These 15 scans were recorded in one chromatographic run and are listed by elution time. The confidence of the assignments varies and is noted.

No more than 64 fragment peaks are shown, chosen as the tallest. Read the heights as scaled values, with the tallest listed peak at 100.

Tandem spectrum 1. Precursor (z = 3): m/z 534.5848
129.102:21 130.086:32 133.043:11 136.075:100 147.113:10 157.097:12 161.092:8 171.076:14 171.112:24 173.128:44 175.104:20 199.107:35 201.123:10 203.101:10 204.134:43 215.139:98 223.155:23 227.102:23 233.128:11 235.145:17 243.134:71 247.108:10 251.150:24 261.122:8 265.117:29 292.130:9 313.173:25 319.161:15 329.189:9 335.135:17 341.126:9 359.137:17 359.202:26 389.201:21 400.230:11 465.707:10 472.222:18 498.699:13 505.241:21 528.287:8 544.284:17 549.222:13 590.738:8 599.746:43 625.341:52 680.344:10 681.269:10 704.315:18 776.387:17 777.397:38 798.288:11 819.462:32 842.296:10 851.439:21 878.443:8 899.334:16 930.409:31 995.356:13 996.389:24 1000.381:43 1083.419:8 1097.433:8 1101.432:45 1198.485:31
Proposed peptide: SLPTC[Carbamidomethyl]LPEC[Carbamidomethyl]GQPSR
Match probability: 0.90
Modified residues: carbamidomethylation on C5 and carbamidomethylation on C9
Mass error: -0.7 ppm
Share of listed intensity explained: 11%
Peak annotations: 359.202 [y3], 544.284 [y5], 704.315 [y6], 930.409 [y8], 465.707 [y8²⁺], 201.123 [b2], 173.128 [a2], 133.043 [imm(C(cam))]
Likely co-fragmented peptide: YVTSAPMPEPQAPGR (3+), giving 400.230 [y4], 528.287 [y5], 625.341 [y6], 851.439 [y8]

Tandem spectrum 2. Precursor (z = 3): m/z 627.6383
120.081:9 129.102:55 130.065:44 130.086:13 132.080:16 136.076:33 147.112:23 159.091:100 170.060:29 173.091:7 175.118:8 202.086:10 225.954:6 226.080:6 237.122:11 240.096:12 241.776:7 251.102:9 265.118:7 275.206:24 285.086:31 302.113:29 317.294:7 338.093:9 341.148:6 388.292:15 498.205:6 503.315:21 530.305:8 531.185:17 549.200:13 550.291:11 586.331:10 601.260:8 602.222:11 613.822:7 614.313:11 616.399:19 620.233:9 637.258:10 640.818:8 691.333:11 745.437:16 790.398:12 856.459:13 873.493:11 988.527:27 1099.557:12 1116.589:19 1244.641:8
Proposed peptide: WDYTAQQDQELDIKK
Match probability: 0.99
Modified residues: none
Mass error: -1.1 ppm
Share of listed intensity explained: 59%
Peak annotations: 147.112 [y1], 275.206 [y2], 388.292 [y3], 503.315 [y4], 616.399 [y5], 745.437 [y6], 873.493 [y7], 988.527 [y8], 1116.589 [y9], 1244.641 [y10], 790.398 [y13²⁺], 302.113 [b2], 637.258 [b5], 129.102 [y1-H2O], 130.086 [y1-NH3], 1099.557 [y9-NH3], 613.822 [y10-H2O²⁺], 614.313 [y10-NH3²⁺], 173.091 [int(TA)], 237.122 [int(YT-CO)], 265.118 [int(YT)], 136.076 [imm(Y)], 159.091 [imm(W)]

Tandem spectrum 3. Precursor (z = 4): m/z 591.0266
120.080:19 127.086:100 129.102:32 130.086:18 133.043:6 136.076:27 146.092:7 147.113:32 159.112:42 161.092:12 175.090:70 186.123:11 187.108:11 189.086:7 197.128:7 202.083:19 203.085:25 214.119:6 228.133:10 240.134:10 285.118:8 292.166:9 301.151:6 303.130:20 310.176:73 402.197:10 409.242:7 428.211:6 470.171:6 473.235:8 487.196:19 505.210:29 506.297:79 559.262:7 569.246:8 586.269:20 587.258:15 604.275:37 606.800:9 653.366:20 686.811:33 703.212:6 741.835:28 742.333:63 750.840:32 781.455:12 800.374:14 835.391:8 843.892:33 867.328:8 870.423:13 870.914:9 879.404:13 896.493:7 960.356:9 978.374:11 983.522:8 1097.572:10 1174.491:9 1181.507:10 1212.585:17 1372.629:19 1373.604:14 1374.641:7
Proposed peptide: AMTSNVASVQC[Carbamidomethyl]DNSDKFPVYK
Match probability: 0.99
Modified residues: carbamidomethylation on C11
Mass error: -0.2 ppm
Share of listed intensity explained: 80%
Peak annotations: 147.113 [y1], 310.176 [y2], 409.242 [y3], 506.297 [y4], 653.366 [y5], 781.455 [y6], 896.493 [y7], 983.522 [y8], 1097.572 [y9], 1212.585 [y10], 606.800 [y10²⁺], 1372.629 [y11], 686.811 [y11²⁺], 750.840 [y12²⁺], 800.374 [y13²⁺], 843.892 [y14²⁺], 879.404 [y15²⁺], 203.085 [b2], 505.210 [b5], 604.275 [b6], 129.102 [y1-H2O], 130.086 [y1-NH3], 292.166 [y2-H2O], 741.835 [y12-H2O²⁺], 742.333 [y12-NH3²⁺], 835.391 [y14-NH3²⁺], 487.196 [b5-H2O], 586.269 [b6-H2O], 587.258 [b6-NH3], 175.090 [a2], 159.112 [int(SV-CO)], 161.092 [int(TS-CO)], 186.123 [int(NV-CO)], 187.108 [int(SV)], 189.086 [int(TS)], 197.128 [int(PV)], 202.083 [int(SN)], 214.119 [int(NV)], 228.133 [int(VQ)], 285.118 [int(TSN-H2O)], 301.151 [int(SNV)], 303.130 [int(TSN)], 402.197 [int(TSNV)], 120.080 [imm(F)], 133.043 [imm(C(cam))], 136.076 [imm(Y)]

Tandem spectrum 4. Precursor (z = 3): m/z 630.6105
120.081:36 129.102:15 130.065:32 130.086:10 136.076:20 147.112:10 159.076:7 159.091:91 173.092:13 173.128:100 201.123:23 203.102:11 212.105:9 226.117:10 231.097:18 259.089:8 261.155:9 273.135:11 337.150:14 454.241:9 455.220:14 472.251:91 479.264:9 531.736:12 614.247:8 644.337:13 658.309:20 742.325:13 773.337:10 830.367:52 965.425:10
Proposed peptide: SLTEEAENWGDGEPNNK
Match probability: 0.90
Modified residues: none
Mass error: +1.1 ppm
Share of listed intensity explained: 70%
Peak annotations: 147.112 [y1], 261.155 [y2], 472.251 [y4], 658.309 [y6], 773.337 [y7], 830.367 [y8], 201.123 [b2], 129.102 [y1-H2O], 130.086 [y1-NH3], 454.241 [y4-H2O], 455.220 [y4-NH3], 742.325 [b7-H2O], 173.128 [a2], 203.102 [int(TE-CO)], 231.097 [int(TE)], 159.091 [imm(W)]

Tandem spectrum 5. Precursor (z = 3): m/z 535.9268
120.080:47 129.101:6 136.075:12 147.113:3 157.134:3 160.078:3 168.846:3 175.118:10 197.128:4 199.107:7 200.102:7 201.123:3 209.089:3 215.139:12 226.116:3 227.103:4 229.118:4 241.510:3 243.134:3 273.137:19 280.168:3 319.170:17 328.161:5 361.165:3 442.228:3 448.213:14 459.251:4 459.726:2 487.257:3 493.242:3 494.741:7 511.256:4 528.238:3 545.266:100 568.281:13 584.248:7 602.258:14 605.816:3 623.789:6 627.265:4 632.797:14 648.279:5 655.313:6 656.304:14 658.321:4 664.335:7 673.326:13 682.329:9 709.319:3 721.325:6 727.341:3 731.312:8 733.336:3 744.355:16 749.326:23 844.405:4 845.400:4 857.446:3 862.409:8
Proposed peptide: TPVGSC[Carbamidomethyl]FLAQPESGR
Match probability: 0.99
Modified residues: carbamidomethylation on C6
Mass error: -1.9 ppm
Share of listed intensity explained: 69%
Peak annotations: 175.118 [y1], 319.170 [y3], 448.213 [y4], 545.266 [y5], 273.137 [y5²⁺], 673.326 [y6], 744.355 [y7], 857.446 [y8], 199.107 [b2], 442.228 [b5], 602.258 [b6], 749.326 [b7], 862.409 [b8], 528.238 [y5-NH3], 655.313 [y6-H2O], 656.304 [y6-NH3], 328.161 [y6-H2O²⁺], 727.341 [y7-NH3], 584.248 [b6-H2O], 731.312 [b7-H2O], 844.405 [b8-H2O], 197.128 [int(PV)], 200.102 [int(AQ)], 226.116 [int(QP)], 227.103 [int(PE)], 648.279 [int(PVGSC[Carbamidomethyl]F)], 120.080 [imm(F)]

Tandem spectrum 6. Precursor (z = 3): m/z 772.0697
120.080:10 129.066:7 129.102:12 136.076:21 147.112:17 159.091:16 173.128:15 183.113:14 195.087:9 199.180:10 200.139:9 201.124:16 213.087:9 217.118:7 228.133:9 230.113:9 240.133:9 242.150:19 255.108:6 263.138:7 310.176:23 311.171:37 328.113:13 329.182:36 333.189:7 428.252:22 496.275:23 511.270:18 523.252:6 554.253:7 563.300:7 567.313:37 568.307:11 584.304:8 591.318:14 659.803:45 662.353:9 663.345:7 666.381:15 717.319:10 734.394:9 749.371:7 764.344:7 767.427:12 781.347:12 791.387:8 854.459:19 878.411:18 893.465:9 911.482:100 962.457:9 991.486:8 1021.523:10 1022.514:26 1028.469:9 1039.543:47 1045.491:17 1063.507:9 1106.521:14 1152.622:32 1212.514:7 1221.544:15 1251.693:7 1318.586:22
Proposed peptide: VTQVYAENGTVLQGSTVASVYK
Match probability: 0.99
Modified residues: none
Mass error: +0.9 ppm
Share of listed intensity explained: 69%
Peak annotations: 147.112 [y1], 310.176 [y2], 496.275 [y4], 567.313 [y5], 666.381 [y6], 767.427 [y7], 854.459 [y8], 911.482 [y9], 1039.543 [y10], 1152.622 [y11], 1251.693 [y12], 201.124 [b2], 329.182 [b3], 428.252 [b4], 591.318 [b5], 662.353 [b6], 791.387 [b7], 962.457 [b9], 1063.507 [b10], 129.102 [y1-H2O], 240.133 [y4-NH3²⁺], 893.465 [y9-H2O], 1021.523 [y10-H2O], 1022.514 [y10-NH3], 511.270 [y10-H2O²⁺], 568.307 [y11-NH3²⁺], 183.113 [b2-H2O], 311.171 [b3-H2O], 1045.491 [b10-H2O], 173.128 [a2], 200.139 [int(QV-CO)], 228.133 [int(QV)], 230.113 [int(TQ)], 242.150 [int(LQ)], 263.138 [int(VY)], 136.076 [imm(Y)]

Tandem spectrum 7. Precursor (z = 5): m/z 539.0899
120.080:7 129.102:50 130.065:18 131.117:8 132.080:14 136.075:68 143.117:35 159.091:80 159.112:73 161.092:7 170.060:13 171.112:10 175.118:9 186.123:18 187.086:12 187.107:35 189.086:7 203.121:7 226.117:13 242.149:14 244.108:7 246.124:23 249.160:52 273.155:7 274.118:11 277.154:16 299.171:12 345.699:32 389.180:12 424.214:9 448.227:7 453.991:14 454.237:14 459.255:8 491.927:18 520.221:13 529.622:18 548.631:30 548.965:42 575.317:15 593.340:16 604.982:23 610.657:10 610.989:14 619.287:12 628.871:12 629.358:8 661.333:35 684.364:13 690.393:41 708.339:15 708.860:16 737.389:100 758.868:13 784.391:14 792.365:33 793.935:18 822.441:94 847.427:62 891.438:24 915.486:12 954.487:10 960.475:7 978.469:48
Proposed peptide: YILQGVTSWGLGC[Carbamidomethyl]ARPNKPGVYVR
Match probability: 0.90
Modified residues: carbamidomethylation on C13
Mass error: +0.6 ppm
Share of listed intensity explained: 54%
Peak annotations: 175.118 [y1], 593.340 [y5], 690.393 [y6], 345.699 [y6²⁺], 737.389 [y13²⁺], 491.927 [y13³⁺], 793.935 [y14²⁺], 529.622 [y14³⁺], 822.441 [y15²⁺], 548.631 [y15³⁺], 915.486 [y16²⁺], 610.657 [y16³⁺], 277.154 [b2], 575.317 [b5], 249.160 [a2], 143.117 [int(GL-CO)], 161.092 [int(TS-CO)], 171.112 [int(GL)], 189.086 [int(TS)], 242.149 [int(LQ)], 244.108 [int(WG)], 246.124 [int(SW-CO)], 274.118 [int(SW)], 299.171 [int(LQG)], 136.075 [imm(Y)], 159.091 [imm(W)], 548.965 [y15³⁺ M+1], 610.989 [y16³⁺ M+1]

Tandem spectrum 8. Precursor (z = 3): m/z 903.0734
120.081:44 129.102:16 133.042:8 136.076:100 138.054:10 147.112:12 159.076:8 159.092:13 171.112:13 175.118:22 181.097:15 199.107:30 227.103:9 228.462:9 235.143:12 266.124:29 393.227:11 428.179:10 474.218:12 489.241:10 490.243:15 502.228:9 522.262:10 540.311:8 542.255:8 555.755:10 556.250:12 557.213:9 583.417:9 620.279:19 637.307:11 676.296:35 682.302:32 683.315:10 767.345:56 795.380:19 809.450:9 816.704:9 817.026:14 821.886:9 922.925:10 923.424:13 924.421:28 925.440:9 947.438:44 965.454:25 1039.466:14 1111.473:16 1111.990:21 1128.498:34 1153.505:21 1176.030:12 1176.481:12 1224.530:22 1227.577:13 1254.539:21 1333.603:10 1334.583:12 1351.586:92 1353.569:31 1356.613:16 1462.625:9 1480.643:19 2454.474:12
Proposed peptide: HQPQEFPTYVEPTNDEIC[Carbamidomethyl]EAFR
Match probability: 0.99
Modified residues: carbamidomethylation on C18
Mass error: -1.4 ppm
Share of listed intensity explained: 72%
Peak annotations: 175.118 [y1], 393.227 [y3], 522.262 [y4], 682.302 [y5], 795.380 [y6], 924.421 [y7], 1039.466 [y8], 1153.505 [y9], 1254.539 [y10], 1351.586 [y11], 676.296 [y11²⁺], 1480.643 [y12], 266.124 [b2], 620.279 [b5], 767.345 [b6], 965.454 [b8], 1128.498 [b9], 1227.577 [b10], 1356.613 [b11], 1333.603 [y11-H2O], 1334.583 [y11-NH3], 1462.625 [y12-H2O], 474.218 [b4-NH3], 947.438 [b8-H2O], 1111.473 [b9-NH3], 555.755 [b9-H2O²⁺], 556.250 [b9-NH3²⁺], 171.112 [int(PT-CO)], 181.097 [int(PT-H2O)], 199.107 [int(PT)], 227.103 [int(EP)], 428.179 [int(PTND)], 502.228 [int(PQEF)], 120.081 [imm(F)], 133.042 [imm(C(cam))], 136.076 [imm(Y)]

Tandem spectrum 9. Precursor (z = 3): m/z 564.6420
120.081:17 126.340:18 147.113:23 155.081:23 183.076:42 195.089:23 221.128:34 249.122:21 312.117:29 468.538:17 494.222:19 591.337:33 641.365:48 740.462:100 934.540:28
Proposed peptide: [Gln->pyro-Glu]-QAEVTFVGHPGNLVIK
Match probability: 0.90
Modified residues: cyclisation to pyroglutamate on the N-terminus
Mass error: -0.1 ppm
Share of listed intensity explained: 81%
Peak annotations: 147.113 [y1], 740.462 [y7], 934.540 [y9], 641.365 [y12²⁺], 183.076 [b2], 312.117 [b3], 494.222 [b5-H2O], 155.081 [a2], 221.128 [int(TF-CO)], 249.122 [int(TF)], 120.081 [imm(F)]

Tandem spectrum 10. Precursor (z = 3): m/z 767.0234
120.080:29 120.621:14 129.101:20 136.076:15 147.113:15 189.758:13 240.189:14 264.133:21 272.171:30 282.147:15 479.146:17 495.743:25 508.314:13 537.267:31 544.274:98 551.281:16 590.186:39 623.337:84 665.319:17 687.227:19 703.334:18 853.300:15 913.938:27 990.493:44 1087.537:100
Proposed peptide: C[Carbamidomethyl]ADDQPPSILDPPDQVQFEK
Match probability: 0.90
Modified residues: carbamidomethylation on C1
Mass error: +0.4 ppm
Share of listed intensity explained: 76%
Peak annotations: 147.113 [y1], 551.281 [y4], 990.493 [y8], 495.743 [y8²⁺], 1087.537 [y9], 544.274 [y9²⁺], 590.186 [b5], 687.227 [b6], 129.101 [y1-H2O], 853.300 [b8-H2O], 508.314 [int(PPSIL)], 537.267 [int(PPDQV)], 623.337 [int(PPSILD)], 665.319 [int(PPDQVQ)], 120.080 [imm(F)]

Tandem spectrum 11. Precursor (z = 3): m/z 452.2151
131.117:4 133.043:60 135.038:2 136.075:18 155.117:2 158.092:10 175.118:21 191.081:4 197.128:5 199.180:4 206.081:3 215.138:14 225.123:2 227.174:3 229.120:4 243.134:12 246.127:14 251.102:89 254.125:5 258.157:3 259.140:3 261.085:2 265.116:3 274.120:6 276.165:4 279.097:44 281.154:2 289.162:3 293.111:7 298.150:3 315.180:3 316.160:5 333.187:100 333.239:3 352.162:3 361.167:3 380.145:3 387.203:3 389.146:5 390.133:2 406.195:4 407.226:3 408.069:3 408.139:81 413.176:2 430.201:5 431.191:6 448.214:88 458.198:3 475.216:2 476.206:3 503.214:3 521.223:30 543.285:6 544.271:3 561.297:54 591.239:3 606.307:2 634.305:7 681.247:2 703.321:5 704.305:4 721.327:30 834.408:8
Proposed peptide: DYELLC[Carbamidomethyl]LDGTR
Match probability: 0.99
Modified residues: carbamidomethylation on C6
Mass error: +0.0 ppm
Share of listed intensity explained: 93%
Peak annotations: 175.118 [y1], 276.165 [y2], 333.187 [y3], 448.214 [y4], 561.297 [y5], 281.154 [y5²⁺], 721.327 [y6], 361.167 [y6²⁺], 834.408 [y7], 279.097 [b2], 408.139 [b3], 521.223 [b4], 634.305 [b5], 158.092 [y1-NH3], 258.157 [y2-H2O], 259.140 [y2-NH3], 315.180 [y3-H2O], 316.160 [y3-NH3], 430.201 [y4-H2O], 431.191 [y4-NH3], 543.285 [y5-H2O], 544.271 [y5-NH3], 703.321 [y6-H2O], 704.305 [y6-NH3], 352.162 [y6-H2O²⁺], 261.085 [b2-H2O], 390.133 [b3-H2O], 503.214 [b4-H2O], 251.102 [a2], 380.145 [a3], 606.307 [a5], 199.180 [int(LL-CO)], 215.138 [int(EL-CO)], 225.123 [int(EL-H2O)], 227.174 [int(LL)], 229.120 [int(LD)], 243.134 [int(EL)], 246.127 [int(LC[Carbamidomethyl]-CO)], 265.116 [int(YE-CO)], 274.120 [int(LC[Carbamidomethyl])], 293.111 [int(YE)], 387.203 [int(LLC[Carbamidomethyl])], 389.146 [int(C[Carbamidomethyl]LD)], 406.195 [int(YEL)], 133.043 [imm(C(cam))], 136.075 [imm(Y)]

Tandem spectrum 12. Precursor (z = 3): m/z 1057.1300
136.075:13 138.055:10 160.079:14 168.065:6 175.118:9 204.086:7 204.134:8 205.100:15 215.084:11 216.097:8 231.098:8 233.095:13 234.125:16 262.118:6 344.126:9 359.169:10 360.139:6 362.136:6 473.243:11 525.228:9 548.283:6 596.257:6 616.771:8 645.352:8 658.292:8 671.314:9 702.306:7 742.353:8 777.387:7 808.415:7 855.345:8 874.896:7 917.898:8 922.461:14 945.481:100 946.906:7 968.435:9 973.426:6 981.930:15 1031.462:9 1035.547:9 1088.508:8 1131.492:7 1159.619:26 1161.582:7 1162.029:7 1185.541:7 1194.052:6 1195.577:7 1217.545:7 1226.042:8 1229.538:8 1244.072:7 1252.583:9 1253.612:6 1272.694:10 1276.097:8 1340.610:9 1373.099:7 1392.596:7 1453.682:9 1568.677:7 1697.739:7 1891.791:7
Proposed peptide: MTEEEVEM[Oxidation]LVAGHEDSNGC[Carbamidomethyl]INYEELVR
Match probability: 0.99
Modified residues: oxidation on M8 and carbamidomethylation on C19
Mass error: -0.1 ppm
Share of listed intensity explained: 34%
Peak annotations: 175.118 [y1], 645.352 [y5], 808.415 [y6], 922.461 [y7], 1035.547 [y8], 1195.577 [y9], 1252.583 [y10], 1453.682 [y12], 1568.677 [y13], 1697.739 [y14], 917.898 [y15²⁺], 1891.791 [y16], 981.930 [y17²⁺], 1031.462 [y18²⁺], 1226.042 [y21²⁺], 233.095 [b2], 362.136 [b3], 973.426 [y17-NH3²⁺], 1217.545 [y21-NH3²⁺], 215.084 [b2-H2O], 344.126 [b3-H2O], 205.100 [a2], 360.139 [int(TEE)], 136.075 [imm(Y)]
Likely co-fragmented peptide: NFPPSQDASGDLYTTSSQLTLPATQC[Carbamidomethyl]LAGK (3+), giving 204.134 [y2], 262.118 [b2], 359.169 [b3], 548.283 [y5], 671.314 [b6], 777.387 [y7], 945.481 [y9], 1229.538 [b12], 1272.694 [y12], 1392.596 [b13]

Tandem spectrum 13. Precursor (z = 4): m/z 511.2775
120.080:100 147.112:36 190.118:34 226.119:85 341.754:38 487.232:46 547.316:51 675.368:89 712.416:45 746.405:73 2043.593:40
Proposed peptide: VAMANIQPQMLVAGATSIAR
Match probability: 0.60
Also possible: something else, probability 0.40
Peak annotations: 547.316 [y5], 675.368 [y7], 746.405 [y8], 487.232 [b5], 226.119 [int(QP)]

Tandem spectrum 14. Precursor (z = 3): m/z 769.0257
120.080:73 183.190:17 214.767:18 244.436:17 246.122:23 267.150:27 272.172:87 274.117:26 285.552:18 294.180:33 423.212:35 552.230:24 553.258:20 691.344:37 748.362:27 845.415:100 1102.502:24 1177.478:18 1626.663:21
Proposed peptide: SWPLSISDSDSGLDPGPGAGDFK
Match probability: 0.60
Also possible: something else, probability 0.40
Peak annotations: 294.180 [y2], 691.344 [y7], 748.362 [y8], 845.415 [y9], 423.212 [y9²⁺], 274.117 [b2], 246.122 [a2], 120.080 [imm(F)]

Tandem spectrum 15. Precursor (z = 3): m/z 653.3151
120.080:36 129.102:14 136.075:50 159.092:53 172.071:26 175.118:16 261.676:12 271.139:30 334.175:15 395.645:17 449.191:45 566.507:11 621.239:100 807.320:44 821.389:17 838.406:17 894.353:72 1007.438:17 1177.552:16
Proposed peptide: NGVAYLYGIISWGDGC[Carbamidomethyl]GR
Match probability: 0.99
Modified residues: carbamidomethylation on C16
Mass error: +4.2 ppm
Share of listed intensity explained: 88%
Peak annotations: 175.118 [y1], 449.191 [y4], 621.239 [y6], 807.320 [y7], 894.353 [y8], 1007.438 [y9], 1177.552 [y11], 172.071 [b2], 271.139 [b3], 838.406 [b8], 395.645 [y7-NH3²⁺], 821.389 [b8-NH3], 334.175 [int(VAY)], 136.075 [imm(Y)], 159.092 [imm(W)]

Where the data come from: The sample was taken from Homo sapiens. Sample details: material: L-PRF conditioned medium; extract: conditioned medium, 3 kDa ultrafiltration. Protease used: trypsin. Recorded with HCD fragmentation (instrument: LTQ Orbitrap Elite).